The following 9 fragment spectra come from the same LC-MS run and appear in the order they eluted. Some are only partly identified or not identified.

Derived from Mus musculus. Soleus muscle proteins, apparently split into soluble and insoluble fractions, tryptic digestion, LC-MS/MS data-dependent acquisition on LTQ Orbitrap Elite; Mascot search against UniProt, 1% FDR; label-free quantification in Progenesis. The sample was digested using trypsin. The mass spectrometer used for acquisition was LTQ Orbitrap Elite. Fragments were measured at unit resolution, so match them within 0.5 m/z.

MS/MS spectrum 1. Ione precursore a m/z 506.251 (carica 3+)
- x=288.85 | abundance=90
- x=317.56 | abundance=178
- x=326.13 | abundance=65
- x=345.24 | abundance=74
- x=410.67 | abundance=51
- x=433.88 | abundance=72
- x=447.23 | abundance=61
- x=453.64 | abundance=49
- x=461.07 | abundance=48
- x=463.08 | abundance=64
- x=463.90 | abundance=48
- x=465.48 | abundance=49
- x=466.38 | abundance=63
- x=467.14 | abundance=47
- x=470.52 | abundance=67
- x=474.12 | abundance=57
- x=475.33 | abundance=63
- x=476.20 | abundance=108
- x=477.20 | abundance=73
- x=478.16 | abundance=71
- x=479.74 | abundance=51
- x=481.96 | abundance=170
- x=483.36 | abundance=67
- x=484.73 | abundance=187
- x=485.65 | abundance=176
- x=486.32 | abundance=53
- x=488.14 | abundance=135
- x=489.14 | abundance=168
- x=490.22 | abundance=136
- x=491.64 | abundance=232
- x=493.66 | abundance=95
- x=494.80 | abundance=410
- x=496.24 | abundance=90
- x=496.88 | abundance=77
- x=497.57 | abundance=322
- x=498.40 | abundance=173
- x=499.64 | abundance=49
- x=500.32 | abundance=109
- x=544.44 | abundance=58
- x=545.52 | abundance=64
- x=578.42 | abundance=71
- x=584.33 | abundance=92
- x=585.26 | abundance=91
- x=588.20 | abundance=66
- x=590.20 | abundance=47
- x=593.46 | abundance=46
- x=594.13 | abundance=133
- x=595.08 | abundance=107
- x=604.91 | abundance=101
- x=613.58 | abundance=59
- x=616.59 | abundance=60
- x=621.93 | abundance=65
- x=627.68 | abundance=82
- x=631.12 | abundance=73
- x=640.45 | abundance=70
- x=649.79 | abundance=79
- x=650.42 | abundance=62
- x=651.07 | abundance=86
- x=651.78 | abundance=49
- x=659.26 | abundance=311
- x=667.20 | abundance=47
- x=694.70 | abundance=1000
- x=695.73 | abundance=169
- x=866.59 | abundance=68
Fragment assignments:
544.44 y8(2+)
659.26 y10(2+) +TE
694.70 y11(2+) +A
497.57 b9(2+)
500.32 p-H2O(3+)
Possible identities: {"KATEYASDQK[Carbamidomethyl]YR": "doubtful", "KATEYASD[Carbamidomethyl]QKYR": "doubtful"}

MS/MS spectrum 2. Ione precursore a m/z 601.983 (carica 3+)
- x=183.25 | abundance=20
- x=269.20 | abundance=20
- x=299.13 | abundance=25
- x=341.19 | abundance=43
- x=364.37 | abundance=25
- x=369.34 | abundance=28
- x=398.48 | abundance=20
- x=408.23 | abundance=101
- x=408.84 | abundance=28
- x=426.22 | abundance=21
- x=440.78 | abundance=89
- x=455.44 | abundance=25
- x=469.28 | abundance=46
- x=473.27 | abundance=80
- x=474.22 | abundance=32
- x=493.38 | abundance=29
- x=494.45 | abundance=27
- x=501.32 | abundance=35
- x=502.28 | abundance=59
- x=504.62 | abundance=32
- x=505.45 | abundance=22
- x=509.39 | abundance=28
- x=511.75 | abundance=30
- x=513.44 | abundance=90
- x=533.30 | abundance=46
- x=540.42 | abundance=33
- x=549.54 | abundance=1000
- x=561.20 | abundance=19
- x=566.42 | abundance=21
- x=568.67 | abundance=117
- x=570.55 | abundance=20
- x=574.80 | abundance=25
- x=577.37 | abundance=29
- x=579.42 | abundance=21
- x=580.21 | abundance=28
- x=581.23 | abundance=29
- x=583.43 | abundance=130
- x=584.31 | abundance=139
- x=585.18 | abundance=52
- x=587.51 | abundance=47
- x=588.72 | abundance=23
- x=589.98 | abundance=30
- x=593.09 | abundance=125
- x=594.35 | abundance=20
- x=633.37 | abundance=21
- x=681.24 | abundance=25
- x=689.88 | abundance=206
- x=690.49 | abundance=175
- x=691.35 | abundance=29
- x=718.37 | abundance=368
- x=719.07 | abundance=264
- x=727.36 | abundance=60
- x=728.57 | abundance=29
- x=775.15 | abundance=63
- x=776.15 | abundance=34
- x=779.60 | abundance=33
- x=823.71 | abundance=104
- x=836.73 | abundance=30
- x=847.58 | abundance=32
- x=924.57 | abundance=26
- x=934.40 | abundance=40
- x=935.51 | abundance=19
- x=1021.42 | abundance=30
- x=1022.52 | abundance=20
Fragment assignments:
727.36 y7
513.44 y10(2+) +P[Oxidation]GK
577.37 y12(2+) +GA
689.88 y14(2+) +PQ
718.37 y15(2+) +G
775.15 y16(2+) +I
823.71 y17(2+) +P
369.34 b4
426.22 b5 +G
779.60 b9
408.23 b5-H2O
Possible identities: {"TGPIGPQGAP[Oxidation]GKP[Oxidation]GPDGLR": "doubtful"}

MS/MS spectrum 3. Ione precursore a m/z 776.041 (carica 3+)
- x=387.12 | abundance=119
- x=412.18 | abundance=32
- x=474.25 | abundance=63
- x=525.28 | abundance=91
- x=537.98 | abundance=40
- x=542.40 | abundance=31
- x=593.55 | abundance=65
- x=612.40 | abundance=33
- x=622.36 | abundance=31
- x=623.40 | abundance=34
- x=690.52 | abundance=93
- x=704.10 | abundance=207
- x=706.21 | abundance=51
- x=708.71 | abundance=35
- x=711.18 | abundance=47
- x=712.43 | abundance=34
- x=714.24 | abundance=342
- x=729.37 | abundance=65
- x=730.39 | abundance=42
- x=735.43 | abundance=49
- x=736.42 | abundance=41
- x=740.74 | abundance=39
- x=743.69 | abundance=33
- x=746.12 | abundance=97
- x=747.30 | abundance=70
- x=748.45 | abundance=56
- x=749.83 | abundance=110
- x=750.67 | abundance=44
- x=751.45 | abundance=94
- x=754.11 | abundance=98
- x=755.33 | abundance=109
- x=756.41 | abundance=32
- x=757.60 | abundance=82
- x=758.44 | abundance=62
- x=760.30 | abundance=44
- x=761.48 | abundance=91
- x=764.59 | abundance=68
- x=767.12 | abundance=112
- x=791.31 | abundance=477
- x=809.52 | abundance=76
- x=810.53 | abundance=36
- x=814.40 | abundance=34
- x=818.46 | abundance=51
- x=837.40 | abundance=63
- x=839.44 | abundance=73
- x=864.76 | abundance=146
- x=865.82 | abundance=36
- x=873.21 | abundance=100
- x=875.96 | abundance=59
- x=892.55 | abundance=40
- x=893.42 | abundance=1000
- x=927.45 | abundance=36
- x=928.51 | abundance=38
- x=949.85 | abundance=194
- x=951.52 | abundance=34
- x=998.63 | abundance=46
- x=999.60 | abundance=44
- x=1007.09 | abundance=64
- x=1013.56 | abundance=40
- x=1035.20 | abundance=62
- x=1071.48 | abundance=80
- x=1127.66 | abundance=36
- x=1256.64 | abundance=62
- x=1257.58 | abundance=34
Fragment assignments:
474.25 y4
387.12 y7(2+) +P[Oxidation]GK
791.31 y16(2+)
864.76 y17(2+) +F
893.42 y18(2+) +G
949.85 y19(2+) +I
1035.20 y21(2+) +GN
690.52 y21(3+)
714.24 y22(3+) +A
542.40 b6
746.12 b8 +GF
755.33 y7-NH3
412.18 b5-NH3
525.28 b6-NH3
729.37 b8-NH3
756.41 y7-NH3 isotope
Possible identities: {"GEAGNIGFP[Oxidation]GPKGPSGDP[Oxidation]GKP[Oxidation]GER": "doubtful"}

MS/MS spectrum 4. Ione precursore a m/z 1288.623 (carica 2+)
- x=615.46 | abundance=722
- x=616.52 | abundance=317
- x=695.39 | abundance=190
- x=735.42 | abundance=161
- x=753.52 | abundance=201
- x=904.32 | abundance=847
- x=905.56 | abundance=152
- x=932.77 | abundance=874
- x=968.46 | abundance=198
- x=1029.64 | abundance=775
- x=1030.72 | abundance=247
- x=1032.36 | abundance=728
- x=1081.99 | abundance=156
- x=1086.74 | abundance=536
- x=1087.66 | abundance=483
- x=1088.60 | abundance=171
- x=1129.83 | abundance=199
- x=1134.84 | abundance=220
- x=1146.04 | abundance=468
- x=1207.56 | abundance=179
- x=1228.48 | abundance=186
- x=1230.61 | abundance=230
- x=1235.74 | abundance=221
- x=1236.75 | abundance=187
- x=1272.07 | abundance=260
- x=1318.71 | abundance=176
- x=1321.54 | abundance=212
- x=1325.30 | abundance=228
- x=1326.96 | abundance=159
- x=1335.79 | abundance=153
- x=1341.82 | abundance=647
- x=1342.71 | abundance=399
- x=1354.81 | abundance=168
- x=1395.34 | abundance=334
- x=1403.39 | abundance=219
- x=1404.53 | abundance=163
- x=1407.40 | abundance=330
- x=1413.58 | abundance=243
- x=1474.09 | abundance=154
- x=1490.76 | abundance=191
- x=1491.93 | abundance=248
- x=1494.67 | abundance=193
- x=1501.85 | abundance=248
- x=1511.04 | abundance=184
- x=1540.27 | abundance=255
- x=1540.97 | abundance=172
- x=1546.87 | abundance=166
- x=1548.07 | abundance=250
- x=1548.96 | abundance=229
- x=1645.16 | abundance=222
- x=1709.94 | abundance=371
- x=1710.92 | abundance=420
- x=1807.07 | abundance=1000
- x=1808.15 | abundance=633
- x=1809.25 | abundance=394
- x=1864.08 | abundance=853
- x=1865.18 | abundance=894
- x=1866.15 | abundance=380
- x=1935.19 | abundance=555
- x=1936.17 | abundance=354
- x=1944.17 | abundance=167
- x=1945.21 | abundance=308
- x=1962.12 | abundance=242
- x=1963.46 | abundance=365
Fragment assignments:
615.46 y7
1029.64 y11
1086.74 y12 +G
1341.82 y15 +GPT
1709.94 y19
1807.07 y20 +P
904.32 y20(2+)
1864.08 y21 +G
1935.19 y22 +A
968.46 y22(2+)
1032.36 y24(2+) +GA
1081.99 y25(2+) +V
1146.04 y27(2+) +GA
1134.84 b14
1235.74 b15 +T
1490.76 b18 +GPT
1962.12 b23
695.39 b9-H2O
753.52 b10-NH3
932.77 y10 or y21(2+)
616.52 y7 isotope
1030.72 y11 isotope
1236.75 b15 isotope
1342.71 y15 isotope
1710.92 y19 isotope
1808.15 y20 isotope
1865.18 y21 isotope
1936.17 y22 isotope
Possible identities: {"GNDGAVGAAGPP[Oxidation]GPTGPTGPP[Oxidation]GFP[Oxidation]GAVGAK": "doubtful"}

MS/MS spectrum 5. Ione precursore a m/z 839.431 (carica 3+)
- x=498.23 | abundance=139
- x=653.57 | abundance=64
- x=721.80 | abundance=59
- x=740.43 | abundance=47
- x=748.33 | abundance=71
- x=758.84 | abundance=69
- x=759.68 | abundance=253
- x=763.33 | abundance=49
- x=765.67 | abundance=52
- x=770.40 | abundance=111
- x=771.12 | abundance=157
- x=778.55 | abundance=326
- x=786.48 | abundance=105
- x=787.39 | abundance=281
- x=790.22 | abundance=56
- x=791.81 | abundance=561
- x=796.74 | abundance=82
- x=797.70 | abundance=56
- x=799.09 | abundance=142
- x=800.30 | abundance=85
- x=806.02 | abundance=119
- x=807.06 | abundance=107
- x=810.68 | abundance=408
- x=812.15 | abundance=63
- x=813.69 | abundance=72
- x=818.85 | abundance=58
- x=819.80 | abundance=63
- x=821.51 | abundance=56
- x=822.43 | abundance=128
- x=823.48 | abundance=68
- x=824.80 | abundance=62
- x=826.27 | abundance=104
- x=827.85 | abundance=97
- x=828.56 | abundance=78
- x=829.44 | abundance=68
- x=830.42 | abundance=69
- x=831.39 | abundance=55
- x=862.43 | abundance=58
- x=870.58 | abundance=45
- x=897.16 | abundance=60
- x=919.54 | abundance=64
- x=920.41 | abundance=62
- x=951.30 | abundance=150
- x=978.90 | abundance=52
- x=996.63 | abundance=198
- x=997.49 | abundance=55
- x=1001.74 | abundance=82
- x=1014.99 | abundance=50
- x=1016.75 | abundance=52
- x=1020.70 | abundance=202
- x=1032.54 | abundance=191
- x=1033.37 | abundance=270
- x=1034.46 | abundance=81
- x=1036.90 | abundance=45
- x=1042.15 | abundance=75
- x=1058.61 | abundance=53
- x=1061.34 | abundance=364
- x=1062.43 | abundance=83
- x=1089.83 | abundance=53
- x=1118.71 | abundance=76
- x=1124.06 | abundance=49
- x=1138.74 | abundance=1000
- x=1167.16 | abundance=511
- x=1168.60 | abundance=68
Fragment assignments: -
Possible identities: unidentified

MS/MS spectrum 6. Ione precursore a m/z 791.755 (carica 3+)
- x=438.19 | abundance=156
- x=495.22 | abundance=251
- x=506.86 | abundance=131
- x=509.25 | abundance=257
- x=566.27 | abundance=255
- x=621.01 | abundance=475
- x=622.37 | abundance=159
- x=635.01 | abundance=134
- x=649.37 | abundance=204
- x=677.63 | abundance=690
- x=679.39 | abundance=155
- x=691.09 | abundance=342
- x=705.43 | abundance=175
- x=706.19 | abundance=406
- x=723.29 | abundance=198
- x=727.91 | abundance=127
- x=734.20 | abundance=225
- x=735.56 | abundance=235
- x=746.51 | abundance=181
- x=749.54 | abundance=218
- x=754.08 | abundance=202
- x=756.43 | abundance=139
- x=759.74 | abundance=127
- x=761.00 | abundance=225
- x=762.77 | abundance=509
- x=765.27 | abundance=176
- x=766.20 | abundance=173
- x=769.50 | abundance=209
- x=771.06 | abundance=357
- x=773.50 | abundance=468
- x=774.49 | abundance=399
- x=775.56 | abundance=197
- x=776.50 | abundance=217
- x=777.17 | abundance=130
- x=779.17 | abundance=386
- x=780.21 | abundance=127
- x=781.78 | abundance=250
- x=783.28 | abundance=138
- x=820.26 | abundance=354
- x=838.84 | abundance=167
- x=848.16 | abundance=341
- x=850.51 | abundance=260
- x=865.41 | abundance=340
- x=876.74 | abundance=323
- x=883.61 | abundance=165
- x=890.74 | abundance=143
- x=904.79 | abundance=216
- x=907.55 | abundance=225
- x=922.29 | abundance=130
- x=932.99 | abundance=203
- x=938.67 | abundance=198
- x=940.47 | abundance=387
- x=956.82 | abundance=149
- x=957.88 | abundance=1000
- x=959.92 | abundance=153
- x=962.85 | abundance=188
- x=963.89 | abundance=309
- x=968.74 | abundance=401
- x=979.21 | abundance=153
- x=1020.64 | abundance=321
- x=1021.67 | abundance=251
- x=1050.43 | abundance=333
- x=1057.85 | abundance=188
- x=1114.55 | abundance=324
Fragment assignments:
438.19 y4
509.25 y5 +A
622.37 y6 +L
735.56 y7 +L
850.51 y8 +D
1020.64 y10 +GI
922.29 y17(2+)
1057.85 y20(2+) +GVD
756.43 b7
506.86 b9(2+) +QK
621.01 b11(2+) +VE
677.63 b12(2+) +L
706.19 b13(2+) +G
762.77 b14(2+) +I
820.26 b15(2+) +D
876.74 b16(2+) +L
932.99 b17(2+) +L
968.74 b18(2+) +A
1050.43 b19(2+) +Y
1114.55 b21(2+) +GA
1021.67 y10 isotope
Possible identities: {"[Carbamidomethyl]-AMGVDPQQKVELGIDLLAYGAK": "tentative", "AM[Carbamidomethyl]GVDPQQKVELGIDLLAYGAK": "doubtful", "AMGVD[Carbamidomethyl]PQQKVELGIDLLAYGAK": "doubtful"}

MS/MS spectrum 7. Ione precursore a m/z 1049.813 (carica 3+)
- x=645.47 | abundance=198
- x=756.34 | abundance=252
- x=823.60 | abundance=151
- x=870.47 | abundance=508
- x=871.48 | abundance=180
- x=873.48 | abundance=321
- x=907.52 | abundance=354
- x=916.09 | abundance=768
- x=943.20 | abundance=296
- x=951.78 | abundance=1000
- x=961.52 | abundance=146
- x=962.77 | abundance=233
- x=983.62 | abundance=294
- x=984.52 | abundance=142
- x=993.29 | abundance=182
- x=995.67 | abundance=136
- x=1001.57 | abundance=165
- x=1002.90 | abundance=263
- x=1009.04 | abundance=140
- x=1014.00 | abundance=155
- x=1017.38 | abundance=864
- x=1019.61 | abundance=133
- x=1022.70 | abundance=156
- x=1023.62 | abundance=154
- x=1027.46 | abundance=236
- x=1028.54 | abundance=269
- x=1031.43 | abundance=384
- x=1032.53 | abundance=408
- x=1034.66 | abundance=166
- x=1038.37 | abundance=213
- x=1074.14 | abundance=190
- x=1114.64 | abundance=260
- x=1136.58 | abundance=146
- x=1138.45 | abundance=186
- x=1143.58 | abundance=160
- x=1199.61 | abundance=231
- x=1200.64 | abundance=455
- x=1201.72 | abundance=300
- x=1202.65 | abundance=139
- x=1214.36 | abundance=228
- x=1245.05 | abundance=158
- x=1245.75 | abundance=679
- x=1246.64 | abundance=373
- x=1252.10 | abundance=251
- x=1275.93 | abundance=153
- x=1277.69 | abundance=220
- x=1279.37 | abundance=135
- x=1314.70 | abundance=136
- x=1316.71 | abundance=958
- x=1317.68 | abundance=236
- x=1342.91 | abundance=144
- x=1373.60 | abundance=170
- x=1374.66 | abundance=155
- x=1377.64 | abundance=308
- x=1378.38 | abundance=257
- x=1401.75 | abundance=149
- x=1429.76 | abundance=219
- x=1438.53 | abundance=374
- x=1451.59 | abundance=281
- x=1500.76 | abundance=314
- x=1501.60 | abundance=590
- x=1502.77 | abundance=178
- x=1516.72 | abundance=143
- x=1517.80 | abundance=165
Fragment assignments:
756.34 y6
870.47 y7 +N
983.62 y8 +I
1143.58 y9 +C[Carbamidomethyl]
1200.64 y10 +G
1314.70 y11 +N
1401.75 y12 +S
1516.72 y13 +D
823.60 y14(2+) +E
916.09 y16(2+) +GQ
951.78 y17(2+) +A
1214.36 y22(2+)
1500.76 y26(2+)
1002.90 b18(2+)
1378.38 b24(2+)
1451.59 b25(2+) +F
1501.60 b26(2+) +V
1074.14 b19-H2O(2+)
871.48 y7 isotope
984.52 y8 isotope
1201.72 y10 isotope
1517.80 y13 isotope
Possible identities: {"M[Oxidation]K[Carboxymethyl]EEEVEALLAGQEDSNGC[Carbamidomethyl]INYEAFVK": "tentative"}

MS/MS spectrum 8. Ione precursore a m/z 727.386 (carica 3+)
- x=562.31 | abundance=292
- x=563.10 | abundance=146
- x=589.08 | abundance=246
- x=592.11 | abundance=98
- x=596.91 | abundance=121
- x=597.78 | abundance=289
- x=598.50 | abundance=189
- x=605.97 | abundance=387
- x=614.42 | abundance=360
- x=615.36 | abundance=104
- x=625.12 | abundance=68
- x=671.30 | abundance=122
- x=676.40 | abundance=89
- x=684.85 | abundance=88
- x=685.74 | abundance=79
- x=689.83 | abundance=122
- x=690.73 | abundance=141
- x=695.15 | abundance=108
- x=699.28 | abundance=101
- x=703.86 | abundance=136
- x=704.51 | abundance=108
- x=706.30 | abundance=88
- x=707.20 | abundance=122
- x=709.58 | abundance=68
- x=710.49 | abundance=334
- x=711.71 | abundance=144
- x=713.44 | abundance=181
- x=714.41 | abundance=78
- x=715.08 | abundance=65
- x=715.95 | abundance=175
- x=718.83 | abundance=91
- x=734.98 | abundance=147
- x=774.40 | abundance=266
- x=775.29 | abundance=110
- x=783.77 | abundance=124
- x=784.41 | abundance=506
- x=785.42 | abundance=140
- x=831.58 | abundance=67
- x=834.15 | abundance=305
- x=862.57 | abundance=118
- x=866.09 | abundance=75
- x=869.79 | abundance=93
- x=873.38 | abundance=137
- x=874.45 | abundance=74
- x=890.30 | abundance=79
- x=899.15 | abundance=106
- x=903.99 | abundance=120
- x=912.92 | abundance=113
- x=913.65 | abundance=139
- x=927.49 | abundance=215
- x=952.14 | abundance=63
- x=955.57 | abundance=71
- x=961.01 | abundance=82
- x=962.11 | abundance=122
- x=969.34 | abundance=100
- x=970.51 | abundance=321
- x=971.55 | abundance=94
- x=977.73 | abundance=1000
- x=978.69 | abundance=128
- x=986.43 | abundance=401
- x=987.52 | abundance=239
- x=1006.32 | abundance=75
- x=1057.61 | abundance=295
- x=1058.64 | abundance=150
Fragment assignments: -
Possible identities: unassigned

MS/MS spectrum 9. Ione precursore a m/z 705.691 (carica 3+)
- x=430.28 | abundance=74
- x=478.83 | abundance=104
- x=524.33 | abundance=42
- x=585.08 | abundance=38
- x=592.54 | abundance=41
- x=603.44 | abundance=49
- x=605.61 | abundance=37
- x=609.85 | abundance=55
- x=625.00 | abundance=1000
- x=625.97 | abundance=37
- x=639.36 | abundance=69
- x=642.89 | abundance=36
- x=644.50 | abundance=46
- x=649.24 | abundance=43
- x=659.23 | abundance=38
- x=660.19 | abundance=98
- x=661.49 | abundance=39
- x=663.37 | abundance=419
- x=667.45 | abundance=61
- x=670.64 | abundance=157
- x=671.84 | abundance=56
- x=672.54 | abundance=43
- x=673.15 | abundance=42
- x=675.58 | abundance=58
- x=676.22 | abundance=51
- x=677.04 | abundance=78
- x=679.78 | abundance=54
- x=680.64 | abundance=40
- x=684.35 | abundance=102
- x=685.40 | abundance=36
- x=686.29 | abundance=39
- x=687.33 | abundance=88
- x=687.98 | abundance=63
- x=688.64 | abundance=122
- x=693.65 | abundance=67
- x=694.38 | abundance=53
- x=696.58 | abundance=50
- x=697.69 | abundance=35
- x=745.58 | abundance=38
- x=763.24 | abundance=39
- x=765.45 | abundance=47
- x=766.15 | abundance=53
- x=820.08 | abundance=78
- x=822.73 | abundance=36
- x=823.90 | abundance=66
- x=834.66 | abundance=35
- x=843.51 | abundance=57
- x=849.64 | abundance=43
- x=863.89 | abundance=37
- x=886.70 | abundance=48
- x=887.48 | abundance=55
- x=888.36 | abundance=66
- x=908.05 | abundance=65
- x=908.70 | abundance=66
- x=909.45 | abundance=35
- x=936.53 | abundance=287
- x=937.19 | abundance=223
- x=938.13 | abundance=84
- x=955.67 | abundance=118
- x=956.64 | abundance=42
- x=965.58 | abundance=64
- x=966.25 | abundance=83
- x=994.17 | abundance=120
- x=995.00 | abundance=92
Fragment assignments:
430.28 y4
660.19 y12(2+)
936.53 y17(2+)
625.00 y17(3+)
994.17 y18(2+) +D
663.37 y18(3+)
684.35 b7
955.67 b10 +ITG
685.40 b7 isotope
Possible identities: {"GADPEDVITGAFK[Carbamidomethyl]VLDPEGK": "tentative", "GADPEDVITGAFKVLD[Carbamidomethyl]PEGK": "doubtful"}